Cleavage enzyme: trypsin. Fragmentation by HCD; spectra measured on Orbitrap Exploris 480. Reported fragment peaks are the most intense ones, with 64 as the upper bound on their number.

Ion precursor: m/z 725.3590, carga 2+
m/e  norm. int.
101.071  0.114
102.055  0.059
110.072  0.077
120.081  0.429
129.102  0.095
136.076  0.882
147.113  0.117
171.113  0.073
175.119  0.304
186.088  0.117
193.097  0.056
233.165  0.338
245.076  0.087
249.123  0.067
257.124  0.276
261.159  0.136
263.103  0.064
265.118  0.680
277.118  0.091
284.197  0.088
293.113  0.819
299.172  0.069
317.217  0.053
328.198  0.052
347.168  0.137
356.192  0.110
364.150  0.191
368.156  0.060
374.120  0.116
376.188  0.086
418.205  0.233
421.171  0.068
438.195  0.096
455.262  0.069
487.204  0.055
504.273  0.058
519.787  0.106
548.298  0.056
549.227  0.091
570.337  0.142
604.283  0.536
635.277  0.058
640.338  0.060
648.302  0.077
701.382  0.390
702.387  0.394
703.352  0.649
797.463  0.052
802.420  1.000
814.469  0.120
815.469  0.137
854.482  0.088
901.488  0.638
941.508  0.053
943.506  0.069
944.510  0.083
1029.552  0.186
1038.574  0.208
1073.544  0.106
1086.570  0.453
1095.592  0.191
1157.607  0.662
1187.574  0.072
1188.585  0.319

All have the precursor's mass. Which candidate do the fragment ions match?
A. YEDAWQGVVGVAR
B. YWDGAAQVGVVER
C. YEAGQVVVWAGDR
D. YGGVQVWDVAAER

YEAGQVVVWAGDR, listed as C.

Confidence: 99%
What each peak is:
- 175.12: y1
- 347.17: y3
- 418.21: y4
- 604.28: y5
- 703.35: y6
- 802.42: y7
- 901.49: y8
- 1029.55: y9
- 1086.57: y10
- 1157.61: y11
- 293.11: b2
- 364.15: b3
- 421.17: b4
- 549.23: b5
- 648.30: b6
- 265.12: a2
- 186.09: internal GQ
- 257.12: internal AGQ
- 356.19: internal AGQV
- 101.07: imm. Q
- 102.06: imm. E
- 136.08: imm. Y
Probable second peptide in the scan: IGLAGPSGGGIPQVAR (2+, m/z 725.41): b2 171.11, b3 284.20, y5 570.34, y8 797.46, y9 854.48, y11 1038.57, y12 1095.59